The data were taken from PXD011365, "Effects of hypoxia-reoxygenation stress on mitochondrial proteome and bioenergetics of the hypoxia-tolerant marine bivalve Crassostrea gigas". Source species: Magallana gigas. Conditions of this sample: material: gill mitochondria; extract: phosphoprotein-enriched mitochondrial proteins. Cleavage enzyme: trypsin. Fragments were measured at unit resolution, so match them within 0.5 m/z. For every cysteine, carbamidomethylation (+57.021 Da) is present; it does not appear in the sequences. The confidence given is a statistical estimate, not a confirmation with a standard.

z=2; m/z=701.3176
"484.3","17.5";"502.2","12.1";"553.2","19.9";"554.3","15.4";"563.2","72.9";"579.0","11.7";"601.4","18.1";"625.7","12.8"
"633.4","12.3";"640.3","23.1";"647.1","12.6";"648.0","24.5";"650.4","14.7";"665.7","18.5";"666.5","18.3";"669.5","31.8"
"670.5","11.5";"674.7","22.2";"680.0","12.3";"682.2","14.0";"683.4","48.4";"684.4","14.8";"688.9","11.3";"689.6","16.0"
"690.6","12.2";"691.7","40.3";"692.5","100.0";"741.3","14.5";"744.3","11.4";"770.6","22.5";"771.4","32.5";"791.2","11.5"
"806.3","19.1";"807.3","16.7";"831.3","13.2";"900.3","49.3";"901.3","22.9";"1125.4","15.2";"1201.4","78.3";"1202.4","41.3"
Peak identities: y5 553.2; y6 +S 640.3; y7 +M 771.4; y8 +E 900.3; y11 +SDV 1201.4; y11(2+) 601.4; b5 502.2; b7-H2O 744.3; b8-H2O 831.3; precursor-H2O(2+) 692.5; y8 isotope 901.3; y11 isotope 1202.4
Proposed peptide: TVSDVEMSGDSFK (confidence 90%)
Elemental formula: C58H92N14O24S
Mass error: +5.5 ppm
Explained intensity: 43%
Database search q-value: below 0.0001